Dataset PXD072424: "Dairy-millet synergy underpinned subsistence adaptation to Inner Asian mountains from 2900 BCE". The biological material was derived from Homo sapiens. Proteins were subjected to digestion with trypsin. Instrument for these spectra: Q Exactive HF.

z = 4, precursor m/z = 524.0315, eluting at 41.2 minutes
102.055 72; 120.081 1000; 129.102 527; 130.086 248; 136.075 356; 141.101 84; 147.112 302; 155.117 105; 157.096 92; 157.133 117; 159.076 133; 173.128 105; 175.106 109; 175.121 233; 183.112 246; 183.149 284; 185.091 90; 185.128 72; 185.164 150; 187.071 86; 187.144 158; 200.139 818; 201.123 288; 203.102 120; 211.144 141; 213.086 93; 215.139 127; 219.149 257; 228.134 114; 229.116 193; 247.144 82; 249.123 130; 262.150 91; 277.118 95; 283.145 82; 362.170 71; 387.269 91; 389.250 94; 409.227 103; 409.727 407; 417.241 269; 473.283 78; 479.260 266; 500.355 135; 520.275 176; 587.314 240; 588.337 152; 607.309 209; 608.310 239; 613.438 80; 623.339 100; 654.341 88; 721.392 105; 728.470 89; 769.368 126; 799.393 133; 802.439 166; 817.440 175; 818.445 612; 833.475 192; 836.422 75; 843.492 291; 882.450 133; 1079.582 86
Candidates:
- IDALN[Deamidated]EN[Deamidated]KVLVLDTDYKK [60%]
- IDALN[Deamidated]ENKVLVLDTDYKK at M+1 [10%]
- IDALNEN[Deamidated]KVLVLDTDYKK at M+1 [10%]
- none of these [20%]
A deamidated peptide is hard to tell from a heavier isotope of the unmodified one.
Annotation (first sequence):
| m/z | ion |
|---|---|
| 147.112 | y1 |
| 654.341 | y5 |
| 769.368 | y6 |
| 882.450 | y7 |
| 229.116 | b2 |
| 129.102 | y1-18 |
| 130.086 | y1-17 |
| 588.337 | y10-18^2 |
| 201.123 | a2 |
| 102.055 | immonium E |
| 136.075 | immonium Y |